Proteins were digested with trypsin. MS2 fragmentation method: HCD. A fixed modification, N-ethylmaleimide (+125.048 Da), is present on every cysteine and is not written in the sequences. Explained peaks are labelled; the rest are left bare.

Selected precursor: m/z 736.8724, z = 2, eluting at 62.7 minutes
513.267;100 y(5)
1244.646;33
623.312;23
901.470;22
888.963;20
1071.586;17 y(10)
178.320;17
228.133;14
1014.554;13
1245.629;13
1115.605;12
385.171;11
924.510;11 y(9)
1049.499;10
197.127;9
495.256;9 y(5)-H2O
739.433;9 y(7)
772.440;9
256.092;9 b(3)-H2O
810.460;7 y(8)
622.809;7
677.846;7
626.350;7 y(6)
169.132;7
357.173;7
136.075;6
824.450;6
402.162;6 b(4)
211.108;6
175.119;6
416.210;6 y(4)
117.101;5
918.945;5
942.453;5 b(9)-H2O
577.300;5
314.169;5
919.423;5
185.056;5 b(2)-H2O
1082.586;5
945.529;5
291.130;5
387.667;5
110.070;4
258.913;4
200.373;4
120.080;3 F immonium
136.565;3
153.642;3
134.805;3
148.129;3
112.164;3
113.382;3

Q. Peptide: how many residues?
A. It has 14 residues.

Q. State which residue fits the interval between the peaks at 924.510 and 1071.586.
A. Measured gap 147.076 versus residue mass 147.068: a match to phenylalanine (F).

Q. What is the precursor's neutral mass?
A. 1471.730 Da, calculated as (m/z − 1.00728) × 2.

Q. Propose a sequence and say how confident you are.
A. DSAQFNALLPPGDK
ID confidence: confident
Close rivals: none close